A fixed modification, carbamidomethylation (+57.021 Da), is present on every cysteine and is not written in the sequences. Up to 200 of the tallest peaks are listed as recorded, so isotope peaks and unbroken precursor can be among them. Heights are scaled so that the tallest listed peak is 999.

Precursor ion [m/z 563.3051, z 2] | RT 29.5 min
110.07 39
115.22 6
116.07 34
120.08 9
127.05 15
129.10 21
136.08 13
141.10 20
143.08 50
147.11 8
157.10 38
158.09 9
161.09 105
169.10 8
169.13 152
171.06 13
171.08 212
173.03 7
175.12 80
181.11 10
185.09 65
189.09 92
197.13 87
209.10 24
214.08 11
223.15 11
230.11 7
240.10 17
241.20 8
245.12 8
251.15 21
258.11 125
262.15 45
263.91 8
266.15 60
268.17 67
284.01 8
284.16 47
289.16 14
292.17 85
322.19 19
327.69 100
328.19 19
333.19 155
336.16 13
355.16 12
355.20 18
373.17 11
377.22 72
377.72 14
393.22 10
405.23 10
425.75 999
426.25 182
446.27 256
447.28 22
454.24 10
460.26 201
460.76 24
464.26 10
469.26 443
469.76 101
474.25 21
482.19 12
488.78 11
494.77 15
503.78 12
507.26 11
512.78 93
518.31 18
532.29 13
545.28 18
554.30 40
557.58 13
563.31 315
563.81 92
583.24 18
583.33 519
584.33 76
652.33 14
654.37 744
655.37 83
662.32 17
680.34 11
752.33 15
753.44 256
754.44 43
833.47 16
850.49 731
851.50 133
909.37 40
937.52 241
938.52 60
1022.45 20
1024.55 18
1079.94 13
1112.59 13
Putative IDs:
#1 TSSPVAHLASR: secure
Intensity explained: 93% | Cleavages seen: 10 of 10 | Protein: Protein phosphatase Slingshot homolog 1 (SSH1, Q8WYL5) | Protein positions: 687-697 | Taxon: Homo sapiens
Assignments: 110.07 Imm-H; 157.10 internal-SP-CO; 158.09 y1-NH3; 161.09 a2; 169.13 internal-PV-CO; 171.08 b2-H2O; 175.12 y1; 181.11 internal-AH-CO; 185.09 internal-SP; 189.09 b2; 197.13 internal-PV; 209.10 internal-AH; 223.15 internal-HL-CO; 245.12 y2-NH3; 251.15 internal-HL; 258.11 b3-H2O; 262.15 y2; 266.15 internal-SPV-H2O; 268.17 internal-PVA; 284.16 internal-SPV; 292.17 y5²⁺; 322.19 internal-AHL; 327.69 y6²⁺; 328.19 y6²⁺ M+1; 333.19 y3; 355.16 b4-H2O; 355.20 internal-SPVA; 373.17 b4; 377.22 y7²⁺; 377.72 y7²⁺ M+1; 405.23 internal-PVAH; 425.75 y8²⁺; 426.25 y8²⁺ M+1; 446.27 y4; 447.28 y4 M+1; 460.26 y9-H2O²⁺; 460.76 y9-H2O²⁺ M+1; 469.26 y9²⁺; 469.76 y9²⁺ M+1; 503.78 y10-H2O²⁺; 512.78 y10²⁺; 518.31 internal-PVAHL; 554.30 p-H2O²⁺; 563.31 p²⁺; 563.81 p²⁺ M+1; 583.33 y5; 584.33 y5 M+1; 654.37 y6; 655.37 y6 M+1; 662.32 b7-H2O; 680.34 b7; 753.44 y7; 754.44 y7 M+1; 833.47 y8-NH3; 850.49 y8; 851.50 y8 M+1; 937.52 y9; 938.52 y9 M+1; 1024.55 y10

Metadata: Species of origin: Homo sapiens. Which fragmentation method? HCD.